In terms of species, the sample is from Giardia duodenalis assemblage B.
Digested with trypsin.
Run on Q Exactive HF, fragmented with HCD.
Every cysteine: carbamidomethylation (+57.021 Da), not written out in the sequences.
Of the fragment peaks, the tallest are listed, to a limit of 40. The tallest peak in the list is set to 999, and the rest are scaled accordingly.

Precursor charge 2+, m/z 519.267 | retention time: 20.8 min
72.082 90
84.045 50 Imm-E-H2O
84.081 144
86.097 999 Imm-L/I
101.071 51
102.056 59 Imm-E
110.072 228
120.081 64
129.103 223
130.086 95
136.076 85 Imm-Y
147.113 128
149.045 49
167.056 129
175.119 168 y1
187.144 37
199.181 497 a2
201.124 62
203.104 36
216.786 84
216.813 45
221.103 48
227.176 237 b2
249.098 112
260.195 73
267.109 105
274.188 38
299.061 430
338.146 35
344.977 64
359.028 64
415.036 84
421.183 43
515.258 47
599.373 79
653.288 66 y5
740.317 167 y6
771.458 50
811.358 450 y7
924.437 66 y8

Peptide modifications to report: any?
None.

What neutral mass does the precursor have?
The neutral mass is 1036.519 Da, from (m/z − 1.00728) × 2.

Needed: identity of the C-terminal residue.
R = arginine.

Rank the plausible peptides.
1. LLASGEYER: 99%

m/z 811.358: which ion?
For m/z 811.358, the assignment is y7: the last 7 residues (ASGEYER), charge 1+.

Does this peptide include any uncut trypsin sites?
Count: 0.

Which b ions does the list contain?
b2.

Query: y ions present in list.
y1, y5, y6, y7 and y8.